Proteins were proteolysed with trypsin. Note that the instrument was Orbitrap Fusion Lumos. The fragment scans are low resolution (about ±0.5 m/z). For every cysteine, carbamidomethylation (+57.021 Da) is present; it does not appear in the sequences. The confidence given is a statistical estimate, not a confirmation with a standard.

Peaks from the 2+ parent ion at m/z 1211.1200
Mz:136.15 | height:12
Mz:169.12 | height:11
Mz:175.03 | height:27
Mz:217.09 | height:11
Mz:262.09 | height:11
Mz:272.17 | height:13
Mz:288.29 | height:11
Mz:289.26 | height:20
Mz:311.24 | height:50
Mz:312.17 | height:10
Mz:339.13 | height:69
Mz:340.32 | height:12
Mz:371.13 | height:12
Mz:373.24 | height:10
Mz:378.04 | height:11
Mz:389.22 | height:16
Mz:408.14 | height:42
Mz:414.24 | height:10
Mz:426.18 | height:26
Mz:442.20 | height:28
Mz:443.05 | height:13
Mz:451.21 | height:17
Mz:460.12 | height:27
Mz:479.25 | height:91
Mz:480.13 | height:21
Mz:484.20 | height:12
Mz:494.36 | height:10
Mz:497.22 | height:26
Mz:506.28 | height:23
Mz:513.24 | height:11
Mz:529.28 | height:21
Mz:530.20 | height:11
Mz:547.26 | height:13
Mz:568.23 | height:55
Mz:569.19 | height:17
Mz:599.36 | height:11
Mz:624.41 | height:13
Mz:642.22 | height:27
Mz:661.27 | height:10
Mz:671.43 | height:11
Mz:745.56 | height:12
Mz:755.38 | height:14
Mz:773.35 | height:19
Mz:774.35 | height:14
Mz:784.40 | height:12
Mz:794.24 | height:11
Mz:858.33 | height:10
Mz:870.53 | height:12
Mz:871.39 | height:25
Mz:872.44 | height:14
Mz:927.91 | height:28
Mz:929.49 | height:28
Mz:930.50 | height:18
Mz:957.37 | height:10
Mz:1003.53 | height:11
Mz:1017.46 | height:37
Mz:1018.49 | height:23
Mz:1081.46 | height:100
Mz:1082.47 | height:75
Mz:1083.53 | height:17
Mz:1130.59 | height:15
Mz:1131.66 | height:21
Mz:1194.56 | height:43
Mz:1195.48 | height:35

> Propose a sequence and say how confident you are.
[Gln->pyro-Glu]-QGAVSAAPFGSASILPISWM[Oxidation]YIR
Match probability: 99%

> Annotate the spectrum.
1081.46 y8+, 479.25 b6-H2O+, 1082.47 y8+ iso1, 339.13 b4+, 568.23 b7+, 311.24 a4+, 1194.56 y9+, 408.14 b5-H2O+, 1195.48 y9+ iso1, 175.03 y1+, 426.18 b5+, 497.22 b6+, 871.39 y6+, 569.19 b7+ iso1, 451.21 y3+, 872.44 y6+ iso1, 784.40 y5+, 136.15 imm. Y, 288.29 y2+, 169.12 b2+